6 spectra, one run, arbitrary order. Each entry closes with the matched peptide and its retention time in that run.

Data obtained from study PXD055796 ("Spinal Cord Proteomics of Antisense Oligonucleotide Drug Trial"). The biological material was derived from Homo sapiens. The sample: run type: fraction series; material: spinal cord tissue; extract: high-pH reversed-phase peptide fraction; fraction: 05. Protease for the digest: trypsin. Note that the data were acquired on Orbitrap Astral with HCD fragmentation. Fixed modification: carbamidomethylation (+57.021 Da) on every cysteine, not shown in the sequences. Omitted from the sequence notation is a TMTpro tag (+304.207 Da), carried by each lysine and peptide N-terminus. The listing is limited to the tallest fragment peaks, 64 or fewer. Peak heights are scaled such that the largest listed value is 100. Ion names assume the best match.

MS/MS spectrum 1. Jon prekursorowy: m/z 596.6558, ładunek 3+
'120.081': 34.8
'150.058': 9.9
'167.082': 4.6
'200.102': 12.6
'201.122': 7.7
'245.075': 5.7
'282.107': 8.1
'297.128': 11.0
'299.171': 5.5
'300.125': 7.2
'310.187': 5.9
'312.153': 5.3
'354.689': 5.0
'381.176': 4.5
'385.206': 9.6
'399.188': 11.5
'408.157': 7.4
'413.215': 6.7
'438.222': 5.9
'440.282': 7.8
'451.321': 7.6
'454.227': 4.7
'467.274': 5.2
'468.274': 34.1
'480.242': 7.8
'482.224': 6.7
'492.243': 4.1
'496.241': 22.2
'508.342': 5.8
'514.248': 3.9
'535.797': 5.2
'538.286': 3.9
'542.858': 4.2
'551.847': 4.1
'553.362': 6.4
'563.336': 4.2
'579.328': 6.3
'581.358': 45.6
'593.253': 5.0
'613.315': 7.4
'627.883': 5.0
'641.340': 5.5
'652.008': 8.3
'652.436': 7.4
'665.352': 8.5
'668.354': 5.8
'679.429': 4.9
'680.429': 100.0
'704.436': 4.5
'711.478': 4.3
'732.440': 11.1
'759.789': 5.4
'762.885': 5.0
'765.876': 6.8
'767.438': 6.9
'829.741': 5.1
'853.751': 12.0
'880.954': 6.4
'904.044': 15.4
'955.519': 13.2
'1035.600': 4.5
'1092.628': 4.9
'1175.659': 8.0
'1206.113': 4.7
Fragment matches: y1 +M 150.058; y2 +F 297.128; b1 +Y 468.274; b2 +L 581.358; b3 +V 680.429; b7 1092.628; y3-NH3 408.157; b8-H2O 1175.659; a1 440.282; a2 553.362; a3 652.436; internal AQ 200.102; internal TV 201.122; internal VAQ 299.171; internal VPSD 399.188; internal PSDIT 514.248; internal PSDITV 613.315; imm F 120.081
Match: YLVPSDITVAQFM
Confidence in the match: 99%
Next best: none
Retention time: 15.9 min

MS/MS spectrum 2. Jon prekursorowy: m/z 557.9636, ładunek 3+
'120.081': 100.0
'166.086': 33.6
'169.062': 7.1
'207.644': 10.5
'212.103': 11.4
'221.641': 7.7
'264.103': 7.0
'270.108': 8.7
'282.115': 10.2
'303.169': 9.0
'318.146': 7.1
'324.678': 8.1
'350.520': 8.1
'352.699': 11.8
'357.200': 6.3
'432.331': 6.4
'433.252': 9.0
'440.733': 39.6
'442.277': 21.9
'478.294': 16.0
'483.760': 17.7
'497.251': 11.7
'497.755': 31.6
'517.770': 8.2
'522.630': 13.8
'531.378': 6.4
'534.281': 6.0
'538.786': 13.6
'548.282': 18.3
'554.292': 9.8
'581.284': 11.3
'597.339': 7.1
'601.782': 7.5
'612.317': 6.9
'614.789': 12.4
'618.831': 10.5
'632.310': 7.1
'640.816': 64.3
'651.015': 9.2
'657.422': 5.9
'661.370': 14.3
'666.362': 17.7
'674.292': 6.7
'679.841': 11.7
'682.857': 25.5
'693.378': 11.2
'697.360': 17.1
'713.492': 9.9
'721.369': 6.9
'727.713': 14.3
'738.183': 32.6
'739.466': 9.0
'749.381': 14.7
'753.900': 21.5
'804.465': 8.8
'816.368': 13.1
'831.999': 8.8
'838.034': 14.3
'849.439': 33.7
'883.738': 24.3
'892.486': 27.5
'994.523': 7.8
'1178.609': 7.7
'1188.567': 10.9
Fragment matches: y1 +F 166.086; b1 +H 442.277; b1^2 221.641; b2^2 +Y 303.169; b4^2 +FQ 440.733; b5 +N 994.523; b5^2 497.755; b6^2 +T 548.282; b7^2 +Q 612.317; b8^2 +G 640.816; b9^2 +L 697.360; b10^2 +I 753.900; b8-NH3^2 632.310; imm F 120.081
Match: HYFQNTQGLIF
Confidence in the match: 99%
Next best: none
Retention time: 10.0 min

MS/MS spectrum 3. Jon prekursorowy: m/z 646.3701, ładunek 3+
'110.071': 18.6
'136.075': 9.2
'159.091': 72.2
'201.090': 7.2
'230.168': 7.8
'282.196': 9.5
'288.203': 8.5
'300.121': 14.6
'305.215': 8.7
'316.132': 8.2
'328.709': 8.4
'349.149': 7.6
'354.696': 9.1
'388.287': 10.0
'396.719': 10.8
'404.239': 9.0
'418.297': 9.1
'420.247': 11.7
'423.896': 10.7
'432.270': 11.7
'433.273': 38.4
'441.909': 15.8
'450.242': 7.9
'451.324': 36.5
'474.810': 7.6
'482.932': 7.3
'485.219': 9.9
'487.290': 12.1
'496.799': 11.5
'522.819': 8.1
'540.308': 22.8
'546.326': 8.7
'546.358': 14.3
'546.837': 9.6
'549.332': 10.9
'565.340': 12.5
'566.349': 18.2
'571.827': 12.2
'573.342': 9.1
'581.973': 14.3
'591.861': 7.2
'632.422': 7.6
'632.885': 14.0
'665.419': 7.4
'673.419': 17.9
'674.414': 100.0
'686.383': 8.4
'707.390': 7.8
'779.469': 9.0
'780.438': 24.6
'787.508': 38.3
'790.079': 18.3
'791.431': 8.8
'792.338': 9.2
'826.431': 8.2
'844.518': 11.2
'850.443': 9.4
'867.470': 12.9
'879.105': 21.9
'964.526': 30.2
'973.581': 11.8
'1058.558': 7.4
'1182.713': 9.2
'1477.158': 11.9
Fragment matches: y1 +K 451.324; y2 +D 566.349; y3 +V 665.419; y4 +D 780.438; y5 +S 867.470; y6 +P 964.526; b1 +Q 433.273; b2 +L 546.358; b3 +Q 674.414; b4 +L 787.508; b5 +W 973.581; y5-NH3 850.443; internal PSD 300.121; imm W 159.091; tag ion 305.215
Match: QLQLWPSDVDK
Confidence in the match: 99%
Next best: none
Retention time: 10.6 min

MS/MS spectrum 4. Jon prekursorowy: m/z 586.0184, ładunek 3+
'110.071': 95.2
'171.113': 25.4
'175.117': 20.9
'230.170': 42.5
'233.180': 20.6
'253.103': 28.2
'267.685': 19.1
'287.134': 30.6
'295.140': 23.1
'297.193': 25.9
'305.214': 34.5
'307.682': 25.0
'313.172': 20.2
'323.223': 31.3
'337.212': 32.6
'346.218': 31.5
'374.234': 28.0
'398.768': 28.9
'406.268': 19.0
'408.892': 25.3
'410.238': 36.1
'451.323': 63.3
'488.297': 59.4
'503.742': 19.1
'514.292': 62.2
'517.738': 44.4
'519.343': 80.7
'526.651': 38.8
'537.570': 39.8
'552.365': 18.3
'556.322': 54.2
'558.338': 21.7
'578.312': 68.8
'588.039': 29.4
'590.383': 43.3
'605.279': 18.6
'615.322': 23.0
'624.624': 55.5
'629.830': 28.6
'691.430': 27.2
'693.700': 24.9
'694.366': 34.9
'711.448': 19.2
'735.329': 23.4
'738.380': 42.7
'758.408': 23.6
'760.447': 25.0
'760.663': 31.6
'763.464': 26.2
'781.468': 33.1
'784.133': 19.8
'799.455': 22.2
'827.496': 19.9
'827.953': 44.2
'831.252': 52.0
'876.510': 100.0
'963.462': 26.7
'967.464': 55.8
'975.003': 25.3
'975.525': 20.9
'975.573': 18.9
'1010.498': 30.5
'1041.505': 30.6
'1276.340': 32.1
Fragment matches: y1 +K 451.323; y2 +T 552.365; y5 +AGT 781.468; b1 +T 406.268; b2 +I 519.343; b3 +A 590.383; b4 +T 691.430; b6 +GQ 876.510; b7 +V 975.573; y2-H2O^2 267.685; y5-H2O 763.464; internal TGQ 287.134; tag ion 305.214
Match: TIATGQVAGTTK
Confidence in the match: 99%
Next best: none
Retention time: 3.7 min

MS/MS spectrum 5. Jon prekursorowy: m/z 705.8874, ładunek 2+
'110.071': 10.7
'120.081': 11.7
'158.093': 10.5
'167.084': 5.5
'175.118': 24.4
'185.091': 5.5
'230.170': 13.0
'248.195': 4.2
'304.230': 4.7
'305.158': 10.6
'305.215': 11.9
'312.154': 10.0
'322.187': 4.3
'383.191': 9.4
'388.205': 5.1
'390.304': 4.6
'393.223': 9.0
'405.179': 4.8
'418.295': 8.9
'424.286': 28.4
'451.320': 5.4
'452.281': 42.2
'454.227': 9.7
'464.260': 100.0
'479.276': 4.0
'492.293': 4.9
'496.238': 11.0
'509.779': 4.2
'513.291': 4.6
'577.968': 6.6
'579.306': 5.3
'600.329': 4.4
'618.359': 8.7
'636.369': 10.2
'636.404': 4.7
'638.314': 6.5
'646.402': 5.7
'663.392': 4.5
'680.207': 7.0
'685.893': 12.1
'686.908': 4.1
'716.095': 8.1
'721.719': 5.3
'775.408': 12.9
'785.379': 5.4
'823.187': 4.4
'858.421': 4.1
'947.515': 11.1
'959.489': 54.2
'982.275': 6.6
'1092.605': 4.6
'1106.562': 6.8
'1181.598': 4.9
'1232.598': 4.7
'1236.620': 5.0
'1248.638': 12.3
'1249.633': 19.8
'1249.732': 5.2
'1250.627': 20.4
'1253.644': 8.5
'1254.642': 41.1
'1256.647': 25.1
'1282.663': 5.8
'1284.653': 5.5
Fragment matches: y1 +R 175.118; y2 +F 322.187; y3 +A 393.223; y4 +A 464.260; y7 +PVD 775.408; y7^2 388.205; y9 +PS 959.489; b1 +F 452.281; b3 +PS 636.369; b6 +PVD 947.515; y1-NH3 158.093; y2-NH3 305.158; b3-H2O 618.359; a1 424.286; internal PS 185.091; internal PVD 312.154; internal PVDA 383.191; internal DAAF 405.179; internal PVDAA 454.227; internal PSPVD 496.238; imm F 120.081; tag ion 305.215
Match: FPSPVDAAFR
Confidence in the match: 99%
Next best: none
Retention time: 9.2 min

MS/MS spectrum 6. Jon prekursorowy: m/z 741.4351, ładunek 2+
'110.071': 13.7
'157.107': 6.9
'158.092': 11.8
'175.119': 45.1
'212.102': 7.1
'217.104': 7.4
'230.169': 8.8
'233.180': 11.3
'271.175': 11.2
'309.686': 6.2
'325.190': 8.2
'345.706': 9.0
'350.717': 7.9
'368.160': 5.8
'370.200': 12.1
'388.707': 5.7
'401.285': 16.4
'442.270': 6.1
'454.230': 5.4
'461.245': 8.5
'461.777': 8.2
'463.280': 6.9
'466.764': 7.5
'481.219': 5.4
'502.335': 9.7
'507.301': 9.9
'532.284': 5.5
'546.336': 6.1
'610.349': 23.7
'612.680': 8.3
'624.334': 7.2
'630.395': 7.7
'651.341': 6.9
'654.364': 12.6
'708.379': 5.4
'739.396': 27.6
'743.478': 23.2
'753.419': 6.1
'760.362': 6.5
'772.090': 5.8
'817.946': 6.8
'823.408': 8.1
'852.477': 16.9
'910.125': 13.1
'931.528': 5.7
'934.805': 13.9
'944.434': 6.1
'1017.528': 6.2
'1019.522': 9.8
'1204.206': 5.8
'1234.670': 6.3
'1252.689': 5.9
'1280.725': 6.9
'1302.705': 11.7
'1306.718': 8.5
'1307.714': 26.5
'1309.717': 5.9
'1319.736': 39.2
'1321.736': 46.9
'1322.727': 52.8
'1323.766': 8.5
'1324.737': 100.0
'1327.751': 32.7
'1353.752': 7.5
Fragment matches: y1 +R 175.119; y3 +IL 401.285; y4 +T 502.335; y5 +Q 630.395; y6 +L 743.478; b2 +SA 463.280; b3 +F 610.349; b4 +E 739.396; b5 +L 852.477; y1-H2O 157.107; y1-NH3 158.092; y2-NH3 271.175
Match: SAFELQTILR
Confidence in the match: 99%
Next best: none
Retention time: 10.8 min